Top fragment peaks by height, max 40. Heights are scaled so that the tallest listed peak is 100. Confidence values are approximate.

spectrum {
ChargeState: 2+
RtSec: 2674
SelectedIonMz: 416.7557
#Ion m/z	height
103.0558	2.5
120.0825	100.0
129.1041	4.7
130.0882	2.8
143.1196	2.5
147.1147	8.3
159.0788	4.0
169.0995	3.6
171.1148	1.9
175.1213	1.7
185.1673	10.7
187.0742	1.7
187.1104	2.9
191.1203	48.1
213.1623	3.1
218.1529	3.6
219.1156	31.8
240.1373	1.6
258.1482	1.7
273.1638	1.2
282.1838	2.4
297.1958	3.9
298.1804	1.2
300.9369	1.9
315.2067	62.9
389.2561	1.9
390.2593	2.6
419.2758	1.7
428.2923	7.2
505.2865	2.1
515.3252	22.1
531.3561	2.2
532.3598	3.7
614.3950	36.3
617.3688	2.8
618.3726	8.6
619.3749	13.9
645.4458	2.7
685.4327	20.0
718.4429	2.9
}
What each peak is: 147.1147 -> y1, 218.1529 -> y2, 315.2067 -> y3, 428.2923 -> y4, 515.3252 -> y5, 614.3950 -> y6, 685.4327 -> y7, 219.1156 -> b2, 129.1041 -> y1-H2O, 130.0882 -> y1-NH3, 297.1958 -> y3-H2O, 298.1804 -> y3-NH3, 191.1203 -> a2, 143.1196 -> internal-AV-CO, 169.0995 -> internal-PA, 171.1148 -> internal-AV, 187.1104 -> internal-VS, 240.1373 -> internal-AVS-H2O, 258.1482 -> internal-AVS, 282.1838 -> internal-LPA, 120.0825 -> imm(F)
Top candidate: FAVSLPAK
Posterior probability: 99%
Modifications: none
Calculated mass: 831.4854 Da
Explained intensity: 84%
Bond coverage: 7 of 7
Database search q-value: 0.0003
Neutral mass: 831.497 Da
Residues whose order the peaks leave open: none

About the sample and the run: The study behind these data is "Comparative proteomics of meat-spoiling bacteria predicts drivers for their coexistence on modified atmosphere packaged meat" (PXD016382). Experimental condition: material: bacterial cells; medium: meat simulation medium; time: exponential growth phase. The peptides result from digestion with trypsin. Spectra were recorded on Q Exactive HF-X using HCD fragmentation.